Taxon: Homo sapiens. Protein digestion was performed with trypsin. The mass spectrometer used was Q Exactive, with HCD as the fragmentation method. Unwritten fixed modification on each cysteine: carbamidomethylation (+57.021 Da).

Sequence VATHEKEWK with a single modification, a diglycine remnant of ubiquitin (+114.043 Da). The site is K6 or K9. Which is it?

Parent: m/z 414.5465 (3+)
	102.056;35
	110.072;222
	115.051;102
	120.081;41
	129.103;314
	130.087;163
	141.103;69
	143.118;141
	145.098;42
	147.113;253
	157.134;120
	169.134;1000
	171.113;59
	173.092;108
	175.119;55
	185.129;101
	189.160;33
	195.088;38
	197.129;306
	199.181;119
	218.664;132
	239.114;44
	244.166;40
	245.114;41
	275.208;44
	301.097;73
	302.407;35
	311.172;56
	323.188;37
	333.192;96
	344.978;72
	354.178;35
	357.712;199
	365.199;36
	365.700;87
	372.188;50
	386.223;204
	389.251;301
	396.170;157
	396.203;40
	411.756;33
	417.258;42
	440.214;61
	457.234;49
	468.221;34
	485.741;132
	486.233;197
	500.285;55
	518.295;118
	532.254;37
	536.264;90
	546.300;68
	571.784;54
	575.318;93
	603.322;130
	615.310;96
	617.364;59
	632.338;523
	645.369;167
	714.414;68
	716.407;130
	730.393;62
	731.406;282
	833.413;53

The fragment evidence, y1 at 147.113 and y2 at 333.192, agrees with K6 but not with K9. K6 bears the modification, and the peptide is VATHEK(gg)EWK.

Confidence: confident, 99%
Annotation: 147.113 y1, 333.192 y2, 833.413 y5, 485.741 y6 2+, 536.264 y7 2+, 571.784 y8 2+, 171.113 b2, 129.103 y1-H2O, 130.087 y1-NH3, 143.118 a2, 244.166 a3, 102.056 imm(E), 110.072 imm(H)